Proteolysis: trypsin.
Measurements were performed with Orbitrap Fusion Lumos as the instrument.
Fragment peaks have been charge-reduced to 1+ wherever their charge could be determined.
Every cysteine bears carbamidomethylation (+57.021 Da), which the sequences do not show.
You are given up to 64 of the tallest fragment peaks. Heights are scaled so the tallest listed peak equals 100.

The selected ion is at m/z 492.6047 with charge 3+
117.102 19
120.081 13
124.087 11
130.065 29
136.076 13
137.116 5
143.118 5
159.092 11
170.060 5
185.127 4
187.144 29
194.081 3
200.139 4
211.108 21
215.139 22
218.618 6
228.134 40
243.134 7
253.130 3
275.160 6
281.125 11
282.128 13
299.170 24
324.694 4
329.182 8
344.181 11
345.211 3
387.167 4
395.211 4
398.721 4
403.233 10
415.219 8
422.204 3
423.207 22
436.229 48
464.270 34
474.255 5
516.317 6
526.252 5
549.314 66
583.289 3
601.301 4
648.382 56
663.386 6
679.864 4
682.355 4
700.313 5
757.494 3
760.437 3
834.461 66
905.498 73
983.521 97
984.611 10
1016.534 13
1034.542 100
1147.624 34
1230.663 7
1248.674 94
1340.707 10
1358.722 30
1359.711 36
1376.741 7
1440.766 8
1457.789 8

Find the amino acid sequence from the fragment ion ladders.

The precursor ion (m/z 492.6047, charge 3+) has a neutral mass of 1474.792 Da.

y series read C-terminus first; origin at water plus a proton (19.018):
y1 185.127: +166.109 = R(+10.01)
y ion 299.170: +114.043 = perhaps N, or G + G
y ion 436.229: +137.059 = H
y ion 549.314: +113.085 = L/I
y ion 648.382: +99.068 = V
y ion 834.461: +186.079 = W
y ion 905.498: +71.037 = A
y ion 1034.542: +129.044 = E
y ion 1147.624: +113.082 = L/I
y ion 1248.674: +101.050 = T
y ion 1376.741: +128.067 = Q
Last y ion to MH+: 99.06 = V

The b series is read from the N-terminus and starts from a proton (1.007):
b2 228.134: +227.127 = a gap that fits A + R, or L/I + N, or Q + V (order open)
b3 329.182: +101.048 = T

From these steps alone: VQTLEAWVLH<gap 114.043>R(+10.01). Mass does not tell L from I, so L stands for either.

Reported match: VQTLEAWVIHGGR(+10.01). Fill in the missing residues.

The gap of 114.043 is GG, calculated 114.043.
The peptide's calculated mass is 1474.792 Da.

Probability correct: 0.99
What each peak is: y1 = 185.127, y3 = 299.170, y4 = 436.229, y4 2+ = 218.618, y5 = 549.314, y5 2+ = 275.160, y6 = 648.382, y6 2+ = 324.694, y7 = 834.461, y8 = 905.498, y9 = 1034.542, y10 = 1147.624, y11 = 1248.674, y12 = 1376.741, b2 = 228.134, b3 = 329.182, y9-H2O = 1016.534, y11-H2O = 1230.663, y12-H2O = 1358.722, y12-NH3 = 1359.711, y12-H2O 2+ = 679.864, b2-NH3 = 211.108, a2 = 200.139, int(TL-CO) = 187.144, int(TL) = 215.139, int(LE) = 243.134, int(TLE) = 344.181, int(EAW) = 387.167, int(TLEA) = 415.219, immonium W = 159.092